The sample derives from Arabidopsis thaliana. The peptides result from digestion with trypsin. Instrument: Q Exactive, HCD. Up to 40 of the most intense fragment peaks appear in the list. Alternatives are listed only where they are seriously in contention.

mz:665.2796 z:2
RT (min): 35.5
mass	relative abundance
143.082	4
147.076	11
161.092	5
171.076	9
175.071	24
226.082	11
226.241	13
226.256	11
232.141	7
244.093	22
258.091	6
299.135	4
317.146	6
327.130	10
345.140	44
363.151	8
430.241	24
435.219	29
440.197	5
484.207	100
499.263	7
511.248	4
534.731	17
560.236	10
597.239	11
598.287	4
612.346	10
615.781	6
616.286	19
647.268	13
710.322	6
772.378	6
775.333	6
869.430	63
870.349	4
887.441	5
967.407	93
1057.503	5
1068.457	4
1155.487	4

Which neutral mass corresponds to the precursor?
Neutral mass: 1328.545 Da; formula: (m/z − 1.00728) × 2.

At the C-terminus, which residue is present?
Arginine [R].

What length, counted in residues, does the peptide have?
12 residues long.

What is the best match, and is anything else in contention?
SSSTPC(+57.02)LS(+79.97)PTGR
Confidence: 0.99

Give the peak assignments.
ion	m/z
y8++	484.207
y8	967.407
y8-H3PO4	869.430
b4-H2O	345.140
y8-H3PO4++	435.219
b2	175.071
y4	430.241
b3-H2O	244.093
prec-H3PO4++	616.286
y9++	534.731
y5	597.239
a2	147.076
y6-H3PO4	612.346
b4	363.151
y5-H3PO4	499.263
y2	232.141
y7-H3PO4	772.378
y6	710.322
internal PC(+57.02)	258.091
y10-H3PO4	1057.503
y10	1155.487
y7	870.349
y9	1068.457

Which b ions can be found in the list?
b2 and b4.

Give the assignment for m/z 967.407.
For m/z 967.407, the assignment is y8: the last 8 residues (PCLSPTGR), charge 1+.

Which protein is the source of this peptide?
Phosphatidylinositol 4-kinase gamma 7 (PI4KG7, Q9SI52), residues 118 to 129; number of other genes with the same peptide: 1.